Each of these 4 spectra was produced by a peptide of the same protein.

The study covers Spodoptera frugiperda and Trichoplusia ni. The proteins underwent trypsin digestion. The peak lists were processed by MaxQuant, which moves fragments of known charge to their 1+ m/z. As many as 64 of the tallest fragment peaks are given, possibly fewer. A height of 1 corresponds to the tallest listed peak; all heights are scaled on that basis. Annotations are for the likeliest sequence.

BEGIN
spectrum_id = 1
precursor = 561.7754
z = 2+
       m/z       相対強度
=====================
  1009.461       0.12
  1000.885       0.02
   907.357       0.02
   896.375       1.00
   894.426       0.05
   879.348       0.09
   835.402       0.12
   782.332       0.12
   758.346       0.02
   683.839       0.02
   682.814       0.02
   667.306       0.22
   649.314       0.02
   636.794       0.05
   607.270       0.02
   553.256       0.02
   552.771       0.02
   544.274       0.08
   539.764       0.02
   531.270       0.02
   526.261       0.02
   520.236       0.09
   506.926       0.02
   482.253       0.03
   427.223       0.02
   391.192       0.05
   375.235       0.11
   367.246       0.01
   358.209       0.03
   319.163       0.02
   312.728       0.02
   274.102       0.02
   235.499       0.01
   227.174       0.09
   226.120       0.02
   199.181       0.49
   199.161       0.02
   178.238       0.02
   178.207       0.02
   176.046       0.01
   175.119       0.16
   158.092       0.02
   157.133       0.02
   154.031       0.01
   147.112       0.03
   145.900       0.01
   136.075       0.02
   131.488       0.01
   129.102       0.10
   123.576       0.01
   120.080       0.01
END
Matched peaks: immonium F at 120.080; y1-NH3 at 158.092; y1 at 175.119; a2 at 199.181; b2 at 227.174; y3 at 391.192; y4 at 520.236; precursor-H2O++ at 552.771; y5 at 667.306; y6 at 782.332; y7-NH3 at 879.348; y7 at 896.375; y8 at 1009.461
Match: LINDFESER, probability 99%

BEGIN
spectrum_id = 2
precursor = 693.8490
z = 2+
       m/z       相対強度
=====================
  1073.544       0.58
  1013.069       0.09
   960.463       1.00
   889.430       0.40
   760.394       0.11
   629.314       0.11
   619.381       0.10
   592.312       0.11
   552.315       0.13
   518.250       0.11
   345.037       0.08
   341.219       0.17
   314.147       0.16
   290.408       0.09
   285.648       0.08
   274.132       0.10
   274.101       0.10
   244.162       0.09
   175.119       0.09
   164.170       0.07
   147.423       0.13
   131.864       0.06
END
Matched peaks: y1 at 175.119; b3 at 314.147; y4 at 518.250; y10-H2O++ at 592.312; y6 at 760.394; y7 at 889.430; y8 at 960.463; y9 at 1073.544
Match: ANQLAEELDVER, probability 99%

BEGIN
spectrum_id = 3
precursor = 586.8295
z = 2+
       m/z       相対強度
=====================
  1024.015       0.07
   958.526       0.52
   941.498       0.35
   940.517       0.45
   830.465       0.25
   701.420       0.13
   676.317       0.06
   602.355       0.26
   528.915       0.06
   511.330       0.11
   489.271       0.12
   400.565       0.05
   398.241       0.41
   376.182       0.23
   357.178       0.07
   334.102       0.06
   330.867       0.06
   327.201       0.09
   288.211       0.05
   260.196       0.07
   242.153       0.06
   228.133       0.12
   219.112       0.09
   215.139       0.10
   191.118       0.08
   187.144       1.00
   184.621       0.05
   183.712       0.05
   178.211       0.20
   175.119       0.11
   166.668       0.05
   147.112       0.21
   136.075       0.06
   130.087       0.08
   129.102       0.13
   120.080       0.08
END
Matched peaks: y1-H2O at 129.102; y1-NH3 at 130.087; y1 at 147.112; a2 at 187.144; b2 at 215.139; internal IN at 228.133; internal QEV at 357.178; y3 at 376.182; y4 at 489.271; y5 at 602.355; y6 at 701.420; y7 at 830.465; y8-H2O at 940.517; y8-NH3 at 941.498; y8 at 958.526
Match: TIQEVLINDK, probability 99%

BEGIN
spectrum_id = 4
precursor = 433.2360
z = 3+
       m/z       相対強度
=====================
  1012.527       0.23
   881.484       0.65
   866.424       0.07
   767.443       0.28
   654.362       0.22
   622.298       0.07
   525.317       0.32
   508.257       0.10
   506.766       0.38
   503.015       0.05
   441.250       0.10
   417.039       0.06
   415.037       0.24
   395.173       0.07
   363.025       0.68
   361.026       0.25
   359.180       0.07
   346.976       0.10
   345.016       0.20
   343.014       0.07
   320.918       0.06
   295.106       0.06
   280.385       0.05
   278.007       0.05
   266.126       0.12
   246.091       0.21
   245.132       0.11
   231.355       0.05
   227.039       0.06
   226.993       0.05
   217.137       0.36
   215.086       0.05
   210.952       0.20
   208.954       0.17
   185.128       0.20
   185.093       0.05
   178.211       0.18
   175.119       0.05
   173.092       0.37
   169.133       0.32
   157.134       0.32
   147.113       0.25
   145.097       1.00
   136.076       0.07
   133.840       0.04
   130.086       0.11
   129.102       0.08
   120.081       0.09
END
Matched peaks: y1-H2O at 129.102; y1-NH3 at 130.086; a2 at 145.097; y1 at 147.113; internal AI-CO at 157.134; b2 at 173.092; internal AI at 185.128; internal IM-CO at 217.137; internal IM at 245.132; internal MN at 246.091; internal HQ at 266.126; y7++ at 441.250; y8++ at 506.766; y4 at 525.317; y5 at 654.362; y6 at 767.443; y7 at 881.484; y8 at 1012.527
Match: TAIMNLEHQLK, probability 99%

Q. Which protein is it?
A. Centromere-associated protein E-like isoform X1 (LOC113505257, A0A7E5WSC0, Trichoplusia ni).